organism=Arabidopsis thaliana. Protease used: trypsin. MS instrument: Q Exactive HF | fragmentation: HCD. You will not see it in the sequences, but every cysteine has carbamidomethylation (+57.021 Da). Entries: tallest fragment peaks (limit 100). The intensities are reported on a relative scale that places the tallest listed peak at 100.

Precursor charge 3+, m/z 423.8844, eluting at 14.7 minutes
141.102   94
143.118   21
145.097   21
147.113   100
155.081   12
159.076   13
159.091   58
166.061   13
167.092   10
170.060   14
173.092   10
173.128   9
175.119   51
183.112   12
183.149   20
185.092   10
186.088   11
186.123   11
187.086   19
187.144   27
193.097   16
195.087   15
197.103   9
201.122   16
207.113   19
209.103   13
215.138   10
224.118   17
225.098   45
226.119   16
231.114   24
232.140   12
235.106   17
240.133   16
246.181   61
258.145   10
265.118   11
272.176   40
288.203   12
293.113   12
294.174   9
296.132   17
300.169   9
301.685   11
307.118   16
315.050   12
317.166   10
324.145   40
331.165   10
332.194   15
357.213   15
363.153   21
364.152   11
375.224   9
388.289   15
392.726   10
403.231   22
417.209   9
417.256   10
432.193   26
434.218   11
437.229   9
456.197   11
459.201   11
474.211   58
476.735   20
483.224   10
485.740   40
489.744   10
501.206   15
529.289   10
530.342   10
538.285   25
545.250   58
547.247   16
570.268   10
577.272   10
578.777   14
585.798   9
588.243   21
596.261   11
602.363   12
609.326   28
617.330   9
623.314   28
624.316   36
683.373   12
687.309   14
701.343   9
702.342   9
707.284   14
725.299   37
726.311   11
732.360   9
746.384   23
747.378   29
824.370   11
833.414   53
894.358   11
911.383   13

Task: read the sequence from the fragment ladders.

Precursor record: m/z 423.8844 | charge 3+ | neutral mass 1268.631 Da.

In the y series, reading runs from the C-terminus and begins at water plus a proton (19.018):
y1 147.113: +128.095 = K
y2 246.181: +99.068 = V
y3 375.224: +129.043 = E
y4 538.285: +163.061 = Y
y5 609.326: +71.041 = A
y6 746.384: +137.058 = H
y7 833.414: +87.030 = S
The whole peptide (MH+) lies 436.22 above the last y ion, matching unidentified residues

Starting from a proton (1.007), the b series reads from the N-terminus:
b2 300.169: +299.162 = a gap consistent with L/I + W
b3 437.229: +137.060 = H
b? 732.360: +295.131 = unidentified residues

So far the sequence reads [299.162]HSHAYEVK, with masses in place of the unread parts.

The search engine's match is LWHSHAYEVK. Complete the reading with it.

299.162 = LW (calculated 299.163)
Total: 1268.630 Da calculated, 1268.631 Da from the precursor.

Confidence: firm
Fragment matches:
ion	m/z
y1	147.11
Imm-W	159.09
y2	246.18
a2	272.18
b2	300.17
b5++	331.17
y3-H2O	357.21
internal AYE	364.15
y3	375.22
y7++	417.21
b3	437.23
internal SHAY	459.20
y8-H2O++	476.74
y8++	485.74
internal HAYE	501.21
y4	538.29
y9-NH3++	570.27
y9++	578.78
y5	609.33
b6	732.36
y6	746.38
y7	833.41